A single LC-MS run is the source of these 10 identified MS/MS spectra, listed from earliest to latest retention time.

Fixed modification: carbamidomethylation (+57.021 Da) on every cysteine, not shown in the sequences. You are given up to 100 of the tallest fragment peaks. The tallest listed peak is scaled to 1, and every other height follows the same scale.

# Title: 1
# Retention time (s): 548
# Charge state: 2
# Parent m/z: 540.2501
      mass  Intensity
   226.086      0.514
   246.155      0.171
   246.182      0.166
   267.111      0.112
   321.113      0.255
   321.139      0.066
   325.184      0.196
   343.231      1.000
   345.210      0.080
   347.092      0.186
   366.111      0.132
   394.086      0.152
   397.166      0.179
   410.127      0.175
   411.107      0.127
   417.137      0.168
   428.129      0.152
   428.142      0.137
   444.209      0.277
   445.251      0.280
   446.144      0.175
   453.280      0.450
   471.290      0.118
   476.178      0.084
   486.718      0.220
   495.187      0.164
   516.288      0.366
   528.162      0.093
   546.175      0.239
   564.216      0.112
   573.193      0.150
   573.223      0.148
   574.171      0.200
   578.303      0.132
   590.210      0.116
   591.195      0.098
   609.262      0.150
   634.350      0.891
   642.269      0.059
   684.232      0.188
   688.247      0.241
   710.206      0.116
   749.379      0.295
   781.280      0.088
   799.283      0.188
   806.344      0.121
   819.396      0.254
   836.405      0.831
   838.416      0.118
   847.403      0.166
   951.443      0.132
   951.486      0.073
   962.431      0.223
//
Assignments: 246.182: y2 +VK | 343.231: y3 +P | 471.290: y4 +Q | 634.350: y5 +Y | 749.379: y6 +D | 836.405: y7 +S | 446.144: b4 | 453.280: y4-H2O | 819.396: y7-NH3 | 226.086: b2-H2O | 428.142: b4-H2O | 591.195: b5-H2O | 325.184: QPV internal
Ranking:
1) ENSDYQPVK | 99%
Mass error: -6.9 ppm
Matched intensity: 44%
Observed mass: 1078.486 Da

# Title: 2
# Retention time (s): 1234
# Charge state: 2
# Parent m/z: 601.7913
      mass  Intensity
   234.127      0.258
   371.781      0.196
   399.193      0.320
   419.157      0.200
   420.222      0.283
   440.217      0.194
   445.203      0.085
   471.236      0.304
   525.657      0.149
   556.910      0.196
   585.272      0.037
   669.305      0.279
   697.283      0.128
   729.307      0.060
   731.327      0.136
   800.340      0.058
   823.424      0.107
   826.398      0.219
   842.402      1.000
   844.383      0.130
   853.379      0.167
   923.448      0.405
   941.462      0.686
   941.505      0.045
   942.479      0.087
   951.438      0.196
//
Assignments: 399.193: y3 +DHK | 729.307: y6 +DNT | 842.402: y7 +L | 941.462: y8 +V | 471.236: y8^2+ | 923.448: y8-H2O | 234.127: a2
Ranking:
1) NFVLDNTDHK | 90%
Mass error: -3.9 ppm
Matched intensity: 51%
Observed mass: 1201.568 Da

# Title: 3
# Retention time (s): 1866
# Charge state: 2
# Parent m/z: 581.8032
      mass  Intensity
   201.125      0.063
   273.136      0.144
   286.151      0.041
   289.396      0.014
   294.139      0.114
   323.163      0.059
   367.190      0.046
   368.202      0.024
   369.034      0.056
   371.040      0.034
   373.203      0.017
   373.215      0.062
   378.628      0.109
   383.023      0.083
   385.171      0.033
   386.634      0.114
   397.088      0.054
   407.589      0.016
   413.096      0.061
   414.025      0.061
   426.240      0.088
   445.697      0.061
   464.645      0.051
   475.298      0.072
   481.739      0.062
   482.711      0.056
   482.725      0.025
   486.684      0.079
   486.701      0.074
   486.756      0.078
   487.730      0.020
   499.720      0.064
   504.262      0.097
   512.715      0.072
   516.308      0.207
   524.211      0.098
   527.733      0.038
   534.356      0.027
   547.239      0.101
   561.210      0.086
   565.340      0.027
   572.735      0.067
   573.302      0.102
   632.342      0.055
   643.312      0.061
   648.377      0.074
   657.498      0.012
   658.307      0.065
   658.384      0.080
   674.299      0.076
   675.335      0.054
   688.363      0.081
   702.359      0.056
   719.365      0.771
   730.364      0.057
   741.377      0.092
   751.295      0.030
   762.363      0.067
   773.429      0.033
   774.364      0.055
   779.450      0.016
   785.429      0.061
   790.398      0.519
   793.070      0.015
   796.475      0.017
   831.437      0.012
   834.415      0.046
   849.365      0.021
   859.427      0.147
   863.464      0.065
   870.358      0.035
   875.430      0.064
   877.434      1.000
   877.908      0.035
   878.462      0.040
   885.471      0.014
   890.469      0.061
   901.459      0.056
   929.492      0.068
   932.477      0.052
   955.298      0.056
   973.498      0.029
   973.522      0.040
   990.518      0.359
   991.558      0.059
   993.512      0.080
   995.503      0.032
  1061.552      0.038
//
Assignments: 719.365: y6 | 790.398: y7 +A | 877.434: y8 +S | 990.518: y9 +L | 1061.552: y10 +A | 373.203: b4 | 286.151: y2-NH3 | 859.427: y8-H2O | 973.498: y9-NH3 | 486.756: y9-H2O^2+ | 741.377: b8-H2O
Ranking:
1) TALSASDLTQR | 99%
Mass error: -6.1 ppm
Matched intensity: 41%
Observed mass: 1161.592 Da

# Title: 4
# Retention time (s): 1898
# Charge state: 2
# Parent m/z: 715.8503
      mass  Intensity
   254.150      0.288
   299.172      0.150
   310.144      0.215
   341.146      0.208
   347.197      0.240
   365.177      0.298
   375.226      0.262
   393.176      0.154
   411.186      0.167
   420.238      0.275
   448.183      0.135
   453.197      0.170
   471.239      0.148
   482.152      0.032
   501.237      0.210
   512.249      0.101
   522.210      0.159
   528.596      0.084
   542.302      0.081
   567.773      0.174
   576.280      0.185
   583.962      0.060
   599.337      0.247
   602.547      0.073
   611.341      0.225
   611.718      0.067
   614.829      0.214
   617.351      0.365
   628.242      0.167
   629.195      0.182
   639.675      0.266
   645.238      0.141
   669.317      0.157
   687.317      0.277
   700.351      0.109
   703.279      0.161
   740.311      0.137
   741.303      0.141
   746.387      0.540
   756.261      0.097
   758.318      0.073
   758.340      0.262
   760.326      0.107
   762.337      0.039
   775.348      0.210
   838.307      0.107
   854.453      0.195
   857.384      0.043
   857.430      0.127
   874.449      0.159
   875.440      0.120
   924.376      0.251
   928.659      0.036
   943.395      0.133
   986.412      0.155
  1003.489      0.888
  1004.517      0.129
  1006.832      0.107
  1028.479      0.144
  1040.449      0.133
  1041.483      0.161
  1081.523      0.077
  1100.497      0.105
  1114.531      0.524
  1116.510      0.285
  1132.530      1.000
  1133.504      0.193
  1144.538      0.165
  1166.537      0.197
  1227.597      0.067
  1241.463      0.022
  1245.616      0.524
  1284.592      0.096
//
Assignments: 375.226: y3 +VEK | 617.351: y5 +EL | 746.387: y6 +E | 874.449: y7 +Q | 1003.489: y8 +E | 1132.530: y9 +E | 1245.616: y10 +I | 299.172: b3 +GQI | 943.395: b8 | 1284.592: b11 +LVE | 599.337: y5-H2O | 857.430: y7-NH3 | 1114.531: y9-H2O | 1227.597: y10-H2O | 411.186: b4-NH3
Ranking:
1) GQIEEQEELVEK | 99%
Mass error: -5.3 ppm
Matched intensity: 37%
Observed mass: 1429.686 Da

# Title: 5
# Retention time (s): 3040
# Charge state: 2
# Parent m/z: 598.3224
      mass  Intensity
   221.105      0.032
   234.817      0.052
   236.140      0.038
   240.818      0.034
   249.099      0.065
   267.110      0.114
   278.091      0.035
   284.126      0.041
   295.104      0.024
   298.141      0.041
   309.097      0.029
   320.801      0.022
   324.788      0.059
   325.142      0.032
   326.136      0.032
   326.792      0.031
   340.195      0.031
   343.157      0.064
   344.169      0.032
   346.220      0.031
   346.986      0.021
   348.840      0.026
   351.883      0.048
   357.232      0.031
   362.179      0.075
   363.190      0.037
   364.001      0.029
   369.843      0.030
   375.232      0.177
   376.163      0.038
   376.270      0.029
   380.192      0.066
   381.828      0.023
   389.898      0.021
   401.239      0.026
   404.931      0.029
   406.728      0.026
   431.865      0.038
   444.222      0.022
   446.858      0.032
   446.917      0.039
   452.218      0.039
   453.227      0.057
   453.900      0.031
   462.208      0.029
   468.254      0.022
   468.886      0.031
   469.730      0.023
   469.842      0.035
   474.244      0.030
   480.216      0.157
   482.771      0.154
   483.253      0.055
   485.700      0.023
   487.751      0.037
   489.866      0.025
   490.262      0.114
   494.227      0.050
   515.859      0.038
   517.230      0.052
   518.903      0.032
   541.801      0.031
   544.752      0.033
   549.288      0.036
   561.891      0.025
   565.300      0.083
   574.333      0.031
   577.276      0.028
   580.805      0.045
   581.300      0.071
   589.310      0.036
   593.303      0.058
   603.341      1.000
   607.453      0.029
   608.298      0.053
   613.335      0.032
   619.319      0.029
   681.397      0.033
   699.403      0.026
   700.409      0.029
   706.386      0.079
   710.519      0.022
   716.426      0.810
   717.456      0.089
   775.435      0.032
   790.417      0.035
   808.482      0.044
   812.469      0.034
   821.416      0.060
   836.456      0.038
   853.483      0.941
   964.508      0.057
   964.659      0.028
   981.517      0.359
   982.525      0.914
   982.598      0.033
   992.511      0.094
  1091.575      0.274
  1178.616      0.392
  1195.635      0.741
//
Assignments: 375.232: y3 +SLR | 490.262: y4 +D | 603.341: y5 +L | 716.426: y6 +I | 853.483: y7 +H | 982.525: y8 +E | 343.157: b3 +NVE | 480.216: b4 +H | 593.303: b5 +I | 706.386: b6 +L | 821.416: b7 +D | 699.403: y6-NH3 | 836.456: y7-NH3 | 964.508: y8-H2O | 482.771: y8-H2O^2+ | 483.253: y8-NH3^2+ | 326.136: b3-NH3 | 462.208: b4-H2O | 589.310: p-H2O^2+ | 1195.635: p | 362.179: EHI-H2O internal | 380.192: EHI internal
Ranking:
1) NVEHILDSLR | 99%
Mass error: -4.5 ppm
Matched intensity: 60%
Observed mass: 1194.630 Da

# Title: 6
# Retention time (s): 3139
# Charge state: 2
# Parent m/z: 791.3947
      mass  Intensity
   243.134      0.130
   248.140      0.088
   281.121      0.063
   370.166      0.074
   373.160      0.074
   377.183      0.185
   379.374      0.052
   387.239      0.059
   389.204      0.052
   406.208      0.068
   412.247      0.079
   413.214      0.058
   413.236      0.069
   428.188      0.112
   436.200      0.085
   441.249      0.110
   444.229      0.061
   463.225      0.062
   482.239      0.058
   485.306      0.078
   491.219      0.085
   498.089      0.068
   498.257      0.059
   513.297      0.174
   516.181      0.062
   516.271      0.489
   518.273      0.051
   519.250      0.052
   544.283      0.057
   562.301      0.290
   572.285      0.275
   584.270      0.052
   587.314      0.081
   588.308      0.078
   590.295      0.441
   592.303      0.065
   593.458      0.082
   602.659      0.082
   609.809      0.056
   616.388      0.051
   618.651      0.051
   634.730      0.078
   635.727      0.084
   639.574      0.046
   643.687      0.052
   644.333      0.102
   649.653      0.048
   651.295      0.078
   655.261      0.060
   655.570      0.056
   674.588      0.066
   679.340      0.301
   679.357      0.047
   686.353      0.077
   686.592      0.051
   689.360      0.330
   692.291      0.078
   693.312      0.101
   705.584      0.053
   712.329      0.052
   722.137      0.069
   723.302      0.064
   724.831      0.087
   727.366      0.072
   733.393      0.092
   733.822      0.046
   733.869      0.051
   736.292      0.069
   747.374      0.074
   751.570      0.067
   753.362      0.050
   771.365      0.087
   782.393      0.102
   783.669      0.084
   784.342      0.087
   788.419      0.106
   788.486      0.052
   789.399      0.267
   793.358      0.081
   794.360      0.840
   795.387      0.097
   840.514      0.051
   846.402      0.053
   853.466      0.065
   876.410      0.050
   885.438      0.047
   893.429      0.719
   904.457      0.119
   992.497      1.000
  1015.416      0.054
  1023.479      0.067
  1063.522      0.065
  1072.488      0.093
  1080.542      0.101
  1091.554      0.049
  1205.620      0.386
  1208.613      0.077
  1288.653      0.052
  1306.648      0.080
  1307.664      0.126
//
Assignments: 516.271: y5 | 679.340: y6 +Y | 794.360: y7 +D | 893.429: y8 +V | 992.497: y9 +V | 1091.554: y10 +V | 1205.620: y12 +GG | 1306.648: y13 +T | 727.366: y14^2+ +F | 377.183: b4 | 491.219: b6 +GG | 590.295: b7 +V | 689.360: b8 +V | 788.419: b9 +V | 498.257: y5-H2O | 876.410: y8-NH3 | 1288.653: y13-H2O | 747.374: y15-NH3^2+ | 572.285: b7-H2O | 885.438: b10-H2O | 248.140: a3 | 463.225: a6 | 782.393: p-H2O^2+ | 370.166: PNSA internal | 413.236: VVVD internal
Ranking:
1) AGFTGGVVVDYPNSAK | 99%
Mass error: -5.4 ppm
Matched intensity: 51%
Observed mass: 1580.775 Da

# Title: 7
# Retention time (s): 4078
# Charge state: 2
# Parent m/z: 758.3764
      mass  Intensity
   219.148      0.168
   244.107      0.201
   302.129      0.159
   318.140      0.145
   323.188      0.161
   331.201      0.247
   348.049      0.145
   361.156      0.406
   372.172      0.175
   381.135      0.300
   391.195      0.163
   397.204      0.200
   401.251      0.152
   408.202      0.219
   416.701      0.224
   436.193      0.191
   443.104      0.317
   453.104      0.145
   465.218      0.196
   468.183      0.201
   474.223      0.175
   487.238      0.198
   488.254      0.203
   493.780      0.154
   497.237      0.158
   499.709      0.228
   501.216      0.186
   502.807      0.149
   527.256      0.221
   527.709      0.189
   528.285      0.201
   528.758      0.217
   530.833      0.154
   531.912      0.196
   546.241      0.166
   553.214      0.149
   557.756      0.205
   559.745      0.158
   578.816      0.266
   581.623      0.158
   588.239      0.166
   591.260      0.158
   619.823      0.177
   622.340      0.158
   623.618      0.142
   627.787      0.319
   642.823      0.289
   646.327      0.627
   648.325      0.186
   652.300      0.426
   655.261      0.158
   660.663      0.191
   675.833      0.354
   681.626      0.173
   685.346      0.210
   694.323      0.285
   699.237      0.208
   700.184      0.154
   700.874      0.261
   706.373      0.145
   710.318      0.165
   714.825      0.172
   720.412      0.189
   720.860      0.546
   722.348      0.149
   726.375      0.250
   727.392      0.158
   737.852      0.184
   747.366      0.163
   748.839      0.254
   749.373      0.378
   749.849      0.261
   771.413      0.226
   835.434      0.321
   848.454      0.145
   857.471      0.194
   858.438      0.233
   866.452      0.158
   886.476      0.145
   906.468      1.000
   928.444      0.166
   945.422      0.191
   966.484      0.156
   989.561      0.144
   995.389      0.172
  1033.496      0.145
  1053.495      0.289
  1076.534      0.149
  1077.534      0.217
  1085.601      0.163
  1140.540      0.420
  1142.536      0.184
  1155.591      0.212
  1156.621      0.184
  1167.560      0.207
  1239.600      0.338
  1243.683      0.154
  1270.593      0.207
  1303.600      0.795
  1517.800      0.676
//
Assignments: 720.412: y6 | 835.434: y7 +D | 906.468: y8 +A | 1053.495: y9 +M[+15.9949] | 527.256: y9^2+ | 1140.540: y10 +S | 1303.600: y11 +Y | 652.300: y11^2+ | 1076.534: y10-CH4SO | 1239.600: y11-CH4SO | 726.375: p-CH4SO^2+ | 749.373: p-H2O^2+
Ranking:
1) VIYSM[+15.9949]ADDGLLFR | 99%
Mass error: -3.7 ppm
Matched intensity: 21%
Observed mass: 1514.738 Da

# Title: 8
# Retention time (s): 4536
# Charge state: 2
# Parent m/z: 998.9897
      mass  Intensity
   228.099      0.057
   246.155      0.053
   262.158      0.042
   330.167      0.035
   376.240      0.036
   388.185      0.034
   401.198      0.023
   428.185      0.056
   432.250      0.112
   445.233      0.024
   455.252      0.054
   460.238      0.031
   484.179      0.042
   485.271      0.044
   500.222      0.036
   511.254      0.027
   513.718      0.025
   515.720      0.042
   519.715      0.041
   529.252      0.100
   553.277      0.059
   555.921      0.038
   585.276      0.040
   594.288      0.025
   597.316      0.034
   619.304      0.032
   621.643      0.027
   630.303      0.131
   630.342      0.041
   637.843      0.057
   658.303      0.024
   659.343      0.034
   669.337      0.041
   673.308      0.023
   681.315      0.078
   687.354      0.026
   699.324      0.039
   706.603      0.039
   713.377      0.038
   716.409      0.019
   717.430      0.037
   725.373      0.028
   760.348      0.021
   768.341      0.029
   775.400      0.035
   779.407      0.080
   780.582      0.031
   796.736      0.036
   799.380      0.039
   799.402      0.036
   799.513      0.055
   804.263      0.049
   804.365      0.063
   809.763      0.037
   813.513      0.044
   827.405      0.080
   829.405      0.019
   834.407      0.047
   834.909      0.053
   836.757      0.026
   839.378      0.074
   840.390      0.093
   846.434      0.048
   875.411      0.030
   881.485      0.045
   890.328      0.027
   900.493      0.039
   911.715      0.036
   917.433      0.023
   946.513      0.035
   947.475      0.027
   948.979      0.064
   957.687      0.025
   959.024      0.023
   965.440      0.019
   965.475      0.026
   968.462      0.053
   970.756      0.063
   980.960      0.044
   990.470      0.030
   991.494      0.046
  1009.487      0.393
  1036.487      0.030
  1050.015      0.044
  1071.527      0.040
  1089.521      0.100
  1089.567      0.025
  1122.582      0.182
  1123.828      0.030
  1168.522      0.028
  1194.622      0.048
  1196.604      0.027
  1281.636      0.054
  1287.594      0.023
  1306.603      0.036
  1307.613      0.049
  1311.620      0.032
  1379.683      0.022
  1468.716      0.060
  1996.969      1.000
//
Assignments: 432.250: y4 | 779.407: y7 +SLM[+15.9949] | 1009.487: y9 +TE | 1122.582: y10 +I | 597.316: y11^2+ +A | 1468.716: y14 +TSS | 834.407: y16^2+ +AQ | 330.167: b3 +ESL | 401.198: b4 +A | 529.252: b5 +Q | 630.303: b6 +T | 804.365: b8 +SS | 875.411: b9 +A | 1089.521: b11 +IT | 991.494: y9-H2O | 553.277: y10-NH3^2+ | 511.254: b5-H2O | 699.324: b7-H2O | 1071.527: b11-H2O | 1287.594: b13-H2O | 990.470: p-NH3^2+ | 1996.969: p | 834.909: y16^2+ isotope
Ranking:
1) ESLAQTSSAITESLM[+15.9949]GISR | 99%
Mass error: -6.7 ppm
Matched intensity: 48%
Observed mass: 1995.965 Da

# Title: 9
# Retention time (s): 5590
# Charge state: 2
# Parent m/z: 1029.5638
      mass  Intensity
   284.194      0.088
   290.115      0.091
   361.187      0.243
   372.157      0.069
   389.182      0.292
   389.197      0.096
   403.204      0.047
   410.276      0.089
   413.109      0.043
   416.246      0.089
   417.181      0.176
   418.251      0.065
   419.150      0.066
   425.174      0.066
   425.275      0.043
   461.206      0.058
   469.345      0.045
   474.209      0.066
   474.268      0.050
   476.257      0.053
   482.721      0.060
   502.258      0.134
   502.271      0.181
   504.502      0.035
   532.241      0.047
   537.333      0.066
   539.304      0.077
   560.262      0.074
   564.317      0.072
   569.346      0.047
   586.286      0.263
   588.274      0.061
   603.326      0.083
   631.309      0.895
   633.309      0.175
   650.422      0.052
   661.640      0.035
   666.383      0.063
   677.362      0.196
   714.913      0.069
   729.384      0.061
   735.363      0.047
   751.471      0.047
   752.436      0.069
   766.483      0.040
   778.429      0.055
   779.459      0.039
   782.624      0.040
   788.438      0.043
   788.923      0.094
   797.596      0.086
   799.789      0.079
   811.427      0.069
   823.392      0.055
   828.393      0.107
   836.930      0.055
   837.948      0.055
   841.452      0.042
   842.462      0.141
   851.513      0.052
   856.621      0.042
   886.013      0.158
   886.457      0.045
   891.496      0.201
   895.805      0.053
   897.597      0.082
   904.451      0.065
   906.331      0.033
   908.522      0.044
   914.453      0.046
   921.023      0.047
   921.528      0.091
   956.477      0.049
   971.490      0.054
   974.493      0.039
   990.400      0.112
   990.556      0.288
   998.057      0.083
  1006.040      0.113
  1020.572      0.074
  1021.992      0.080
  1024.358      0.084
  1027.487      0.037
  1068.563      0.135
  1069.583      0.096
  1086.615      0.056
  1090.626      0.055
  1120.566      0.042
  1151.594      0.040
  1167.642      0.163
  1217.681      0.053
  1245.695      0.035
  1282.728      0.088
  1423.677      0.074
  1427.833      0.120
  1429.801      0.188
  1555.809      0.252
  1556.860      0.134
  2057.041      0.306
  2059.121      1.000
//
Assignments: 416.246: y4 | 677.362: y6 +NF | 891.496: y8 +IT | 990.556: y9 +V | 1217.681: y11 +QV | 1427.833: y13 +PL | 1556.860: y14 +E | 290.115: b3 +AM[+15.9949]A | 389.182: b4 +V | 502.271: b5 +L | 631.309: b6 +E | 841.452: b8 +PL | 1068.563: b10 +QV | 1167.642: b11 +V | 361.187: a4 | 1020.572: p-H2O^2+ | 284.194: AVL internal | 537.333: PLQVV internal | 650.422: PLQVVI internal
Ranking:
1) AM[+15.9949]AVLEPLQVVITNFPATK | 99%
Mass error: -4.9 ppm
Matched intensity: 32%
Observed mass: 2057.113 Da

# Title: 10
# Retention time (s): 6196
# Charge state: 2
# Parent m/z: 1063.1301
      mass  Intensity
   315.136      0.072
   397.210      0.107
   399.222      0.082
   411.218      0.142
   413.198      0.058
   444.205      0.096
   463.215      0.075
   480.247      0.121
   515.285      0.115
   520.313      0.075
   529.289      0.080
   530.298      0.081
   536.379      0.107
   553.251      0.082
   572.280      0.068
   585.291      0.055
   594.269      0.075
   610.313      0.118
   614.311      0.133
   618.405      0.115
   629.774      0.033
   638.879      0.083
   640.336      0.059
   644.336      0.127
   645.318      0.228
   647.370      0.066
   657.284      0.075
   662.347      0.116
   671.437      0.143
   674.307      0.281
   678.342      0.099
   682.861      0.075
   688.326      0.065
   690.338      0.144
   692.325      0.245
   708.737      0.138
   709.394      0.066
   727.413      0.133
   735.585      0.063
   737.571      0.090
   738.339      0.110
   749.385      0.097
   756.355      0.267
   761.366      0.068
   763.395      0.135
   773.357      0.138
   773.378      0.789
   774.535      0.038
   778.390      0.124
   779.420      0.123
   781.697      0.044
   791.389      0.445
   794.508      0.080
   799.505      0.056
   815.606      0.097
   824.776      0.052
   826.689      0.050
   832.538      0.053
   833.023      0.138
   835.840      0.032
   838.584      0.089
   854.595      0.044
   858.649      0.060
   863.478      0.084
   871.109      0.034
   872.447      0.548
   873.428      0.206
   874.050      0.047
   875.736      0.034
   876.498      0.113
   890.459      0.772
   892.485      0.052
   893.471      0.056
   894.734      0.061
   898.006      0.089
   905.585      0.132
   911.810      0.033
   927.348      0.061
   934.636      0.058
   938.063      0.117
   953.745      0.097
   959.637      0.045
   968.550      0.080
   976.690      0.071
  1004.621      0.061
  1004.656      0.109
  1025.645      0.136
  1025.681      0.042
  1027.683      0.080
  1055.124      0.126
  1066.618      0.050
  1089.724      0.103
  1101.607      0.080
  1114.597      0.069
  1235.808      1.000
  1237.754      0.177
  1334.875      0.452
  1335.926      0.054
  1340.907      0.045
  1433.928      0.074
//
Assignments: 671.437: y7 | 799.505: y8 +Q | 1025.681: y10 +LL | 1235.808: y12 +PI | 618.405: y12^2+ | 1334.875: y13 +V | 1433.928: y14 +V | 463.215: b4 | 692.325: b6 +QT | 791.389: b7 +V | 890.459: b8 +V | 674.307: b6-H2O | 773.378: b7-H2O | 872.447: b8-H2O | 873.428: b8-NH3 | 763.395: a7 | 444.205: DQTV internal
Ranking:
1) AYLDQTVVPILLQGLAVLAK | 90%
Mass error: -4.8 ppm
Matched intensity: 43%
Observed mass: 2124.246 Da

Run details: Sample: Bos taurus. Pools of 4 embryos lysed and digested with trypsin/LysC using the PreOmics iST kit; one embryo equivalent loaded on an Aurora C18 column, 120 min nanoElute gradient, timsTOF Pro PASEF DDA, spectral-count label-free quantification. Digested with trypsin. Tandem mass spectra were obtained on timsTOF.